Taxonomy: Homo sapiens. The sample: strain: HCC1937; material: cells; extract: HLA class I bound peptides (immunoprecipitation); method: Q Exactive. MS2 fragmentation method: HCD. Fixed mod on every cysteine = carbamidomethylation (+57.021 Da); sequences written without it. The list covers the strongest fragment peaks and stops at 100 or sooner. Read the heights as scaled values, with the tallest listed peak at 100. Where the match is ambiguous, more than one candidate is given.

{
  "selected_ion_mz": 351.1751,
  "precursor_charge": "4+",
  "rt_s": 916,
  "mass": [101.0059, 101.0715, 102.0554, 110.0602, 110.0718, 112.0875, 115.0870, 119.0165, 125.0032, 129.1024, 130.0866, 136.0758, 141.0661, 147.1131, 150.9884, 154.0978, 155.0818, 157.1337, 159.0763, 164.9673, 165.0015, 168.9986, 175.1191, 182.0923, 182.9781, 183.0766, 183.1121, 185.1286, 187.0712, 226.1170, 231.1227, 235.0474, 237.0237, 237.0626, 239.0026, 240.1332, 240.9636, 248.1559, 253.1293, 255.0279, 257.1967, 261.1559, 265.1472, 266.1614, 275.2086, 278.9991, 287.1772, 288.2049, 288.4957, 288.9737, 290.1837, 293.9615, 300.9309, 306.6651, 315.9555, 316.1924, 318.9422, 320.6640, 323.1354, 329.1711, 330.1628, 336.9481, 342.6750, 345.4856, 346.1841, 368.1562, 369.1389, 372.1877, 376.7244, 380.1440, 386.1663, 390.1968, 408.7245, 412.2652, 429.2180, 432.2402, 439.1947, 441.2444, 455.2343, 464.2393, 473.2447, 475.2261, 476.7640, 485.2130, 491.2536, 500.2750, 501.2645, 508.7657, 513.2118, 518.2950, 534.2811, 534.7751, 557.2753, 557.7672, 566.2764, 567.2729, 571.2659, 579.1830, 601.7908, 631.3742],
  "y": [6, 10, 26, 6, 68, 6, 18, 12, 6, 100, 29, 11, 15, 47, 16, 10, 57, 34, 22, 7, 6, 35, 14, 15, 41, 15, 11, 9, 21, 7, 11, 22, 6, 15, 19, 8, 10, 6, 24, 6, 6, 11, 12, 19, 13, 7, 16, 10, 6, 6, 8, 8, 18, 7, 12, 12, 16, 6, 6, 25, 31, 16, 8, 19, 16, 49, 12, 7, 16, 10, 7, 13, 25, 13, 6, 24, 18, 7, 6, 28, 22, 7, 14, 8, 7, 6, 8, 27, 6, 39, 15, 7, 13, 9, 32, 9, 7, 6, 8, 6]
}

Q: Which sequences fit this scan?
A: QAADAEM[+15.9949]EKHKK
Chance of being right: 99%

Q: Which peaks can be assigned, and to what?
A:
mz,ion
101.0715,a1
102.0554,E immonium
110.0718,H immonium
129.1024,y1-H2O
130.0866,y1-NH3
147.1131,y1
182.0923,b2-H2O
183.0766,b2-NH3
253.1293,b3-H2O
257.1967,y2-H2O
275.2086,y2
368.1562,b4-H2O
369.1389,b4-NH3
376.7244,y6-CH4SO++
386.1663,b4
408.7245,y6++
412.2652,y3
439.1947,b5-H2O
441.2444,y7-CH4SO++
464.2393,y7-H2O++
473.2447,y7++
476.7640,y8-CH4SO++
508.7657,y8++
534.2811,y9-CH4SO++
557.2753,y9-H2O++
557.7672,y9-NH3++
566.2764,y9++
601.7908,y10++

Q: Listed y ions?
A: y1, y2, y3, y6, y7, y8, y9 and y10.

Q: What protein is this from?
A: Plectin (PLEC, Q15149), residues 2298 to 2309.